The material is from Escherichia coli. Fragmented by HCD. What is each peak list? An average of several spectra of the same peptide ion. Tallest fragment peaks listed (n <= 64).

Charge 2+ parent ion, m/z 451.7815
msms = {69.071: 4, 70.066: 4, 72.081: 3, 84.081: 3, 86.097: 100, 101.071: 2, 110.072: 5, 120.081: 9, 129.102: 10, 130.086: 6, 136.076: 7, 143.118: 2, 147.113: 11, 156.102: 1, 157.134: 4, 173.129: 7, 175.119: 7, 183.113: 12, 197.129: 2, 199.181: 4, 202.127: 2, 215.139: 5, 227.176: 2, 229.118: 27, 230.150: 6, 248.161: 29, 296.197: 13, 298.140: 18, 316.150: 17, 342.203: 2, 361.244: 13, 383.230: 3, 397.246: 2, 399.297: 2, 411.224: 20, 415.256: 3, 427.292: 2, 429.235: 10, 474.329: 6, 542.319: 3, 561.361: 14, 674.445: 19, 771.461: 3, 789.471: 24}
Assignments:
- imm(K-NH3), 84.081
- imm(L/I), 86.097
- y1-H2O+, 129.102
- y1-NH3+, 130.086
- y1+, 147.113
- int. IT-H2O, 197.129
- int. LI-CO, 199.181
- int. IT, 215.139
- int. LI, 227.176
- b2+, 229.118
- y2-H2O+, 230.150
- y2+, 248.161
- int. DLS-H2O, 298.140
- int. DLS, 316.150
- b3+, 342.203
- y3+, 361.244
- b4-H2O+, 411.224
- int. SLIT, 415.256
- int. LSLI, 427.292
- b4+, 429.235
- y4+, 474.329
- b5+, 542.319
- y5+, 561.361
- y6+, 674.445
- y7-H2O+, 771.461
- y7+, 789.471
Possible sequences:
* IDLSLITK [confident]
PTMs: none
Chemical formula: C41H75N9O13
Theoretical neutral mass: 901.5484 Da
Matched intensity: 80%
Cleavages seen: 7 of 7
Source protein: DNA protection during starvation protein (dps, P0ABT2)